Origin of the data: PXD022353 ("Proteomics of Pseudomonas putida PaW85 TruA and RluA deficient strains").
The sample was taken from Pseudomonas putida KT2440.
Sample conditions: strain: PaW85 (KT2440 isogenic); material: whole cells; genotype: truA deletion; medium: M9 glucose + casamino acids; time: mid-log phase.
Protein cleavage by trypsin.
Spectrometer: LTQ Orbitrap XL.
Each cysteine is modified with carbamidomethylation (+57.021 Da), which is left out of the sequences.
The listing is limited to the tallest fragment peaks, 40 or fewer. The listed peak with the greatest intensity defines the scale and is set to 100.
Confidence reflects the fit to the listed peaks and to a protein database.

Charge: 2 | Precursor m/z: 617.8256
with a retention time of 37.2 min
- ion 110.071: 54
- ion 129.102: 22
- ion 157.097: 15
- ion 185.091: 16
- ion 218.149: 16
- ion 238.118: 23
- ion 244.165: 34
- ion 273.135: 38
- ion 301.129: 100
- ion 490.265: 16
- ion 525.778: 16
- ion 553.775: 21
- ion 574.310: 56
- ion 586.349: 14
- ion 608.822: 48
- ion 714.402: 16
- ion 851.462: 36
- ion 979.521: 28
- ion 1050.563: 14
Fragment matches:
| m/z | ion |
|---|---|
| 110.07 | immonium H |
| 129.10 | y1-H2O |
| 157.10 | a2 |
| 185.09 | b2 |
| 238.12 | b3-H2O |
| 244.17 | y2 |
| 490.27 | y8 2+ |
| 525.78 | y9 2+ |
| 574.31 | y10 2+ |
| 586.35 | y4 |
| 608.82 | p-H2O 2+ |
| 714.40 | y5 |
| 851.46 | y6 |
| 979.52 | y8 |
| 1050.56 | y9 |
Best candidate: SPAGAHQWRPK - 99%
Modified residues: none
Theoretical neutral mass: 1233.6367 Da
Error: -0.0 ppm
Cleavages seen: 7 of 10
Source protein: Catalase-peroxidase (katG, Q88GQ0)
Order not fixed by the main ion series: G4-A5, W8-R9, P10-K11